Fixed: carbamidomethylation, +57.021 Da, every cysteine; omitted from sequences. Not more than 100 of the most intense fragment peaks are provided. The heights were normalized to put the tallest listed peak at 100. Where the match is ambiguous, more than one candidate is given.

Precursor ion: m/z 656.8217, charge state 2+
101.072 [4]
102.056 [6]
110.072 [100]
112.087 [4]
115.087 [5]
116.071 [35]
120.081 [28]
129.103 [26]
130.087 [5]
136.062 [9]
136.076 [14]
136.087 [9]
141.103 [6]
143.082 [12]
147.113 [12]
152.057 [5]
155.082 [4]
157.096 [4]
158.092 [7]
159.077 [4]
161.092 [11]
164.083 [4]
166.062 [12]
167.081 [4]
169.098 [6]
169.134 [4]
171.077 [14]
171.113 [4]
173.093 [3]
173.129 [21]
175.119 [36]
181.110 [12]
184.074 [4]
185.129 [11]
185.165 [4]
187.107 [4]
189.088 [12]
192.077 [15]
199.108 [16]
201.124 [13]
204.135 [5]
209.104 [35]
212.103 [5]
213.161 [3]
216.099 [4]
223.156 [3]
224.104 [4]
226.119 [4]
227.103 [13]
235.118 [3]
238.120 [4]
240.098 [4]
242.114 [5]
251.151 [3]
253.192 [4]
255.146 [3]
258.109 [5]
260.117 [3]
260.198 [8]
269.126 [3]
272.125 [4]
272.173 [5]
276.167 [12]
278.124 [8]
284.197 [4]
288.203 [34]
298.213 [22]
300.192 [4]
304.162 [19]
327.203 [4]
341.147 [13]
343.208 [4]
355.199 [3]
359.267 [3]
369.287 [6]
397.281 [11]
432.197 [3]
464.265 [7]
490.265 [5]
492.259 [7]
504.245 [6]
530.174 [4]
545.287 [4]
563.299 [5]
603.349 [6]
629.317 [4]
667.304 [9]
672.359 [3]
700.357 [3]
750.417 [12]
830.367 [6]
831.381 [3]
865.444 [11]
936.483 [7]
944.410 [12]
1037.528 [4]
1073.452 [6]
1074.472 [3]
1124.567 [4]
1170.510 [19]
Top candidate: STSTADFISDLR, secure, 99%
Modifications: none
Molecular formula: C55H89N15O22
Precursor error: -1.4 ppm
Bonds covered: 9 of 11
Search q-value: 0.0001
Protein: glucokinase (NCU00575, Q7SF75)
Ion assignments: 175.12 (y1), 288.20 (y2), 120.08 (imm. F), 171.08 (b2-H2O), 189.09 (b2), 750.42 (y6), 161.09 (a2), 865.44 (y7), 936.48 (y8), 158.09 (y1-NH3), 603.35 (y5), 258.11 (b3-H2O), 490.27 (y4), 1124.57 (y10), 1037.53 (y9), 112.09 (imm. R-NH3)

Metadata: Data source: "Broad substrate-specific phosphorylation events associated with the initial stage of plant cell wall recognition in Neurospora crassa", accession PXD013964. Sampled organism(s): Neurospora crassa. Recorded for this sample: strain: FGSC 2489; genotype: wild type; medium: Vogel's salts, pre-grown on 2% sucrose; treatment: glucomannodextrins; dose: 2 mM; time: 2 minute; extract: IMAC phosphopeptide enrichment. Enzyme used for proteolysis: trypsin. Data acquired on Q Exactive.